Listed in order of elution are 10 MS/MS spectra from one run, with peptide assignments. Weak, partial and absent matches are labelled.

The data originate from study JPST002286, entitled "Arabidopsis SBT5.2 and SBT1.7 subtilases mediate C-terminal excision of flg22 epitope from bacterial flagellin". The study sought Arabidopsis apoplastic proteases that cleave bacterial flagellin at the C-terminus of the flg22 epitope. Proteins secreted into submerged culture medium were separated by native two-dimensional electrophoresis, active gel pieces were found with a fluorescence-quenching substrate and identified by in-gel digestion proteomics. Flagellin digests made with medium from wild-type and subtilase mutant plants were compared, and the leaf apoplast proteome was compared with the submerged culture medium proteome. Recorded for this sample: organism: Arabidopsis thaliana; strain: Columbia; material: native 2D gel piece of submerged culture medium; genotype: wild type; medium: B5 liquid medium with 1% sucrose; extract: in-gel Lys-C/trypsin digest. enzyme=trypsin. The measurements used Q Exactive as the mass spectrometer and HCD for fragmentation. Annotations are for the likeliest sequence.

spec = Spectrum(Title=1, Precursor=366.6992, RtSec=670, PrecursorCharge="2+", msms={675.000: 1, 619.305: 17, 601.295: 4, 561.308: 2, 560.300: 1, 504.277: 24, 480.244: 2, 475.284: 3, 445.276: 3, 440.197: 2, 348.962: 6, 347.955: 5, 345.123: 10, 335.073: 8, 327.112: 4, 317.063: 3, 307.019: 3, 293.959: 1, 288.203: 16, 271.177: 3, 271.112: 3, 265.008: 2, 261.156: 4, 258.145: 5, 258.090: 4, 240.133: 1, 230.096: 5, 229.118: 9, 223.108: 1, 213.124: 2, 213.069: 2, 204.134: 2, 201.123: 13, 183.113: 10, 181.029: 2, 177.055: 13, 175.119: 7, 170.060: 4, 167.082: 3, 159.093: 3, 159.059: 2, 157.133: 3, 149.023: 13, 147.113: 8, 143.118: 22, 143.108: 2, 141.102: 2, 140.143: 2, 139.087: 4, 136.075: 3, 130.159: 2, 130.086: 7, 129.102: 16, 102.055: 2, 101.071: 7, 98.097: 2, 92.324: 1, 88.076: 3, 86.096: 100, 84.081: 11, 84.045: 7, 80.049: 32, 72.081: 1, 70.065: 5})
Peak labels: no assignments
Ranking: not identified

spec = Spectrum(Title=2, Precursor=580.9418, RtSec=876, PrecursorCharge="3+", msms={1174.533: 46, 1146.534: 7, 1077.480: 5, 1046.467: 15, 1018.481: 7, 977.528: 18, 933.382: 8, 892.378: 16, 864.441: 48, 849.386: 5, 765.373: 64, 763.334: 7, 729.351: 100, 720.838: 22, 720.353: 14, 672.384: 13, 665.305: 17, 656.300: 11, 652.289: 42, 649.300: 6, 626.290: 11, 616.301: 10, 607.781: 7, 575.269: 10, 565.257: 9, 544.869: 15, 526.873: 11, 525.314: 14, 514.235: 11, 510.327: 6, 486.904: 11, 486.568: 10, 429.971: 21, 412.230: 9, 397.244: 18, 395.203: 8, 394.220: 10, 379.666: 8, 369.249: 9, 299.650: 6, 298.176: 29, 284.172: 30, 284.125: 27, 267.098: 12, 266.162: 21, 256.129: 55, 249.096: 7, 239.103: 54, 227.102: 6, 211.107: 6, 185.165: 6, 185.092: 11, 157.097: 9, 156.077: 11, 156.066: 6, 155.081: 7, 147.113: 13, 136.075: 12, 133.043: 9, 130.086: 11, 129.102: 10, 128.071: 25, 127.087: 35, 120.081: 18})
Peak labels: no assignments
Ranking: unknown
Several fragments fit a peptide of similar m/z: SPIVISSESSR [z=2] - b2 185.092, b3 298.176, b4 397.244, b5 510.327, y5 565.257, y6 652.289, y7 765.373, y8 864.441, y9 977.528

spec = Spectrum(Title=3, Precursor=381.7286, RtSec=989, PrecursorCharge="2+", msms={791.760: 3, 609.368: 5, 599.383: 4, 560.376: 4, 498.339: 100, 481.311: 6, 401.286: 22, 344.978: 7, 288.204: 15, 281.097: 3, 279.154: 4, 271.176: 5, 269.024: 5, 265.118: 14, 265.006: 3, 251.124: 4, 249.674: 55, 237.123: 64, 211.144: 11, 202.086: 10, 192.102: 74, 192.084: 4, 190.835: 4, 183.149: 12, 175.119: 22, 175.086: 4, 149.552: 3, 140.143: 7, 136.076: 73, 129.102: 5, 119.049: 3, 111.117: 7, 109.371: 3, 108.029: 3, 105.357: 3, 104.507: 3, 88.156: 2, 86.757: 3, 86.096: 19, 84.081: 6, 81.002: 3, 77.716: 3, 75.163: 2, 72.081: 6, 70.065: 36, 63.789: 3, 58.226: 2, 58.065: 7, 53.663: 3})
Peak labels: no assignments
Ranking: none found

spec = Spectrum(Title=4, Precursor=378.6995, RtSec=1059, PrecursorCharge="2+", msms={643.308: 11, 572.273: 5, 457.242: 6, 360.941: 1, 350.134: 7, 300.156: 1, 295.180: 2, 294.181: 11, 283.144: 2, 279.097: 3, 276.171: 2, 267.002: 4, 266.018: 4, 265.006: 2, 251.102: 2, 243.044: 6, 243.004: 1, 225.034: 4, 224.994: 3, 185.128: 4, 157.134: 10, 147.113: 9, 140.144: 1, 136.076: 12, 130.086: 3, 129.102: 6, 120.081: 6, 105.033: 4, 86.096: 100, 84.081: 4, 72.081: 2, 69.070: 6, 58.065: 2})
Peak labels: no assignments
Ranking: not identified

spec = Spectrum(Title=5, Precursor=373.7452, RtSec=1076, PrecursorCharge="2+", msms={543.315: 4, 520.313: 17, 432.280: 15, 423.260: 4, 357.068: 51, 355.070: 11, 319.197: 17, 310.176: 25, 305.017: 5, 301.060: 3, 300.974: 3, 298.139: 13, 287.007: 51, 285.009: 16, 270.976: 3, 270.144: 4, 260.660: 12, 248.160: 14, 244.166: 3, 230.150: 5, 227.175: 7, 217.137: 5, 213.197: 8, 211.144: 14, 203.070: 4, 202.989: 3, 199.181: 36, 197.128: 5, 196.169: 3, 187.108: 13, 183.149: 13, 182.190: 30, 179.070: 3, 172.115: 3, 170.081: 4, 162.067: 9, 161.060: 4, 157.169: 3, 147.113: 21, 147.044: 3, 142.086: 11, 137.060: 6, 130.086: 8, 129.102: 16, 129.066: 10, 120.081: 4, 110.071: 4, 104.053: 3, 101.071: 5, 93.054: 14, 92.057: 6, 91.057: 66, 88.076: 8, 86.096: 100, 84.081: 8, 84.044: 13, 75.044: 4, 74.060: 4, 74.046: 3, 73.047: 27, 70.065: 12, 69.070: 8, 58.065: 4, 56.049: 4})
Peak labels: no assignments
Ranking: none found

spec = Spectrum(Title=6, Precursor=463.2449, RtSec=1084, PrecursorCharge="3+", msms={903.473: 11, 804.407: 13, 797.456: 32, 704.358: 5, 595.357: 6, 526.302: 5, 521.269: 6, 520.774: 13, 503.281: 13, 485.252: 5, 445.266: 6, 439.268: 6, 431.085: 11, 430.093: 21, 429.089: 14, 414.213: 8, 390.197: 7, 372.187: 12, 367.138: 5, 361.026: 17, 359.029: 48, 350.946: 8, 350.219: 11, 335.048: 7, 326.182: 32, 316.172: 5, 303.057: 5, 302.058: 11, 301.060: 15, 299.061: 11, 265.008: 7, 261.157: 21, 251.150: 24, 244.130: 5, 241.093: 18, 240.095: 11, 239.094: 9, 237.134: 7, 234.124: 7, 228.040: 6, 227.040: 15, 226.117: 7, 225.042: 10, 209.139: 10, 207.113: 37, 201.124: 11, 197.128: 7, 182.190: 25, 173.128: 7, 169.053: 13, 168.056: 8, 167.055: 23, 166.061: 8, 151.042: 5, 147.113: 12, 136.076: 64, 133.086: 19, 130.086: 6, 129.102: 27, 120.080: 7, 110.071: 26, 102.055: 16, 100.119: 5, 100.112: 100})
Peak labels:
m/z 136.076: imm(Y)
m/z 207.113: a2
m/z 129.102: y1-18
m/z 110.071: imm(H)
m/z 261.157: y2
m/z 102.055: imm(E)
m/z 503.281: y4
m/z 804.407: y7
m/z 520.774: y9^2+
m/z 372.187: y3-18
m/z 147.113: y1
m/z 903.473: y8
m/z 350.219: int. LHV
m/z 414.213: int. YLH
m/z 390.197: y3
m/z 234.124: b4-18^2+
m/z 130.086: y1-17
m/z 244.130: y2-17
m/z 485.252: b4
Ranking:
1) AYLHVTAELENK | 99%
Monoisotopic mass: 1386.7143 Da
Share of listed intensity explained: 33%

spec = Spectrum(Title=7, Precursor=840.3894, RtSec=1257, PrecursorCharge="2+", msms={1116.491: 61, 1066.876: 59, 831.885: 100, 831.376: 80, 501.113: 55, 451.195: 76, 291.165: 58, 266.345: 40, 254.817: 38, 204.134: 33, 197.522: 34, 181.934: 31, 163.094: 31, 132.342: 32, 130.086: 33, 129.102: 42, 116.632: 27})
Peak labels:
m/z 831.885: precursor-17^2+
m/z 831.376: precursor-18^2+
m/z 451.195: y4
m/z 1116.491: b9
m/z 291.165: y3
m/z 129.102: y1-18
m/z 130.086: y1-17
m/z 204.134: y2
Ranking:
1) EESEIGRWELC(cam)SGK | 90%
Monoisotopic mass: 1678.7621 Da
Share of listed intensity explained: 58%

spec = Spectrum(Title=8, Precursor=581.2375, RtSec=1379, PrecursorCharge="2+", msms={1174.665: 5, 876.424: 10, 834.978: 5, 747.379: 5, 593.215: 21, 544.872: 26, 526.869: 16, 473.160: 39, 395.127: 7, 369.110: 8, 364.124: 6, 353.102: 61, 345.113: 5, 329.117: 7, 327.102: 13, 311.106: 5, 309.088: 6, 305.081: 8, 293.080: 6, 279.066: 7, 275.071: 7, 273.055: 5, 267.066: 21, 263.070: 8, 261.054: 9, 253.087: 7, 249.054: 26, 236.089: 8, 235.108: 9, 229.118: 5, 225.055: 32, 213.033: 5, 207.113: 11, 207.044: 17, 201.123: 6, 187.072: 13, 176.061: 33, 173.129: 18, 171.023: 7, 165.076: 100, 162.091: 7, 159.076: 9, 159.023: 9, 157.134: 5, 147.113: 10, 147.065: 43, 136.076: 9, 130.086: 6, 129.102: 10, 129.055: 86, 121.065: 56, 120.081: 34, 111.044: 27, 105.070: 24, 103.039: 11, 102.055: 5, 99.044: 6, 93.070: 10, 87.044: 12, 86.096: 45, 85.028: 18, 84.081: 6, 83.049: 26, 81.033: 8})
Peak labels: no assignments
Ranking: unassigned

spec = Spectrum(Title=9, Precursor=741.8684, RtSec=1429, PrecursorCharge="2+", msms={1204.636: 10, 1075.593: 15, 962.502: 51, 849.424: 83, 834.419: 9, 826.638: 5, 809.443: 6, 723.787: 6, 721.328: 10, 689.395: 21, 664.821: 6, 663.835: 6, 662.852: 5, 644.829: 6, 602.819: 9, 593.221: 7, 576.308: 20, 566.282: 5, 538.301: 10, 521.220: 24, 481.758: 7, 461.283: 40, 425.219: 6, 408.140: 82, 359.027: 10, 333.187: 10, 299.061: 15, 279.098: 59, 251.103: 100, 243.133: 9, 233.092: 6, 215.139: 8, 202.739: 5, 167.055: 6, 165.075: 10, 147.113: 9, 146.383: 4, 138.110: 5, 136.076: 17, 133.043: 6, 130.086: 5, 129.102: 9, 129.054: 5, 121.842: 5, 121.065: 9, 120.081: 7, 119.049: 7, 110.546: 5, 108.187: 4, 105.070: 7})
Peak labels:
m/z 251.103: a2
m/z 408.140: b3
m/z 279.098: b2
m/z 962.502: y9
m/z 521.220: b4
m/z 136.076: imm(Y)
m/z 1075.593: y10
m/z 538.301: y10^2+
m/z 1204.636: y11
m/z 147.113: y1
m/z 129.102: y1-18
m/z 602.819: y11^2+
m/z 243.133: int. EL
m/z 215.139: int. EL-28
m/z 481.758: y9^2+
m/z 130.086: y1-17
Ranking:
1) YDELAGRALSEMK | 90%
Monoisotopic mass: 1481.7184 Da
Share of listed intensity explained: 53%

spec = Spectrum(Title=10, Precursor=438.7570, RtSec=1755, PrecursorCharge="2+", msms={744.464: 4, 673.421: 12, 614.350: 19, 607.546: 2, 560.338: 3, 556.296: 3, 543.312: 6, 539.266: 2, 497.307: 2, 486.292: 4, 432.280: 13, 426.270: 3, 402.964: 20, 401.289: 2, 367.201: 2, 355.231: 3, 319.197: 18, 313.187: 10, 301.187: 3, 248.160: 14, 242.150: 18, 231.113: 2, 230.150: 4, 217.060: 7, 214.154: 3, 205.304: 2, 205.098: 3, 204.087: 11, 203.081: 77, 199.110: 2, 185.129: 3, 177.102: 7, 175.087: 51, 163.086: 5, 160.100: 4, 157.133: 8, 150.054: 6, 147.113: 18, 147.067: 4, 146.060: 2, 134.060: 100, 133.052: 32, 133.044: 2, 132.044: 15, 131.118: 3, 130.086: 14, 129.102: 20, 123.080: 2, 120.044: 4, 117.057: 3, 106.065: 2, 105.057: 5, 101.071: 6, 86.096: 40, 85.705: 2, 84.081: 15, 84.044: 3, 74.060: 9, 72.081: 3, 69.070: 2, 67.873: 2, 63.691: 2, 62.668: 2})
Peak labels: no assignments
Ranking: unidentified